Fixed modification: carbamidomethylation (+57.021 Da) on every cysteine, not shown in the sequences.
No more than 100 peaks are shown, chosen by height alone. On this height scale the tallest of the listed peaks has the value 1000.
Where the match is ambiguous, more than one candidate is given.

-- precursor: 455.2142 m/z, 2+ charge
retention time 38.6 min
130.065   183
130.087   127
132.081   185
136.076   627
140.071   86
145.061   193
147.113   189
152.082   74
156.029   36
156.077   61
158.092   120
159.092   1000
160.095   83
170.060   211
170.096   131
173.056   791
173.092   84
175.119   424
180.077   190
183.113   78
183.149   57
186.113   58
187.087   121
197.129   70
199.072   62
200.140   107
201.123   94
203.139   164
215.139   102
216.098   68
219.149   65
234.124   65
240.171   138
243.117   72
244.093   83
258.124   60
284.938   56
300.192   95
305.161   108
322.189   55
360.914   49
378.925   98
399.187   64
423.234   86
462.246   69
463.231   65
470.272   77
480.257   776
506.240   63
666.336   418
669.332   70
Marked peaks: 175.119 (y1); 322.189 (y2); 423.234 (y3); 480.257 (y4); 666.336 (y5); 173.056 (b2); 244.093 (b3); 158.092 (y1-NH3); 305.161 (y2-NH3); 462.246 (y4-H2O); 463.231 (y4-NH3); 145.061 (a2); 216.098 (a3); 258.124 (int AW); 159.092 (imm. W); 160.095 (imm. W 13C)
Rank 1: DGAWGTFR (99%)
PTMs: none
Formula: C41H56N12O12
Calculated mass: 908.4141 Da
Precursor error: -0.2 ppm
Explained intensity: 52%
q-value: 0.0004
Species: Equus caballus
Measured neutral mass: 908.414 Da

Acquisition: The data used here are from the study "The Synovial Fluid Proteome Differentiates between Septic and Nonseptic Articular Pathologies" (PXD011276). The sample material stems from Equus caballus. The study profiles the equine synovial fluid proteome to find protein markers that separate septic from non-septic joint disease, and osteoarthritis from osteochondrosis. Synovial fluid from clinically diagnosed horses and from healthy abattoir joints was compared by label-free quantitative proteomics. The runs here cover the healthy, osteoarthritis and osteochondrosis groups. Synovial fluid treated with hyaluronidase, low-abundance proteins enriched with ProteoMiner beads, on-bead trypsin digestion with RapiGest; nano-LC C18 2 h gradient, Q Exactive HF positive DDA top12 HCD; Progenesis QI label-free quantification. Sample details: material: synovial fluid; health: osteoarthritis; extract: ProteoMiner low-abundance protein enrichment, on-bead tryptic digest. Proteins were proteolysed with trypsin.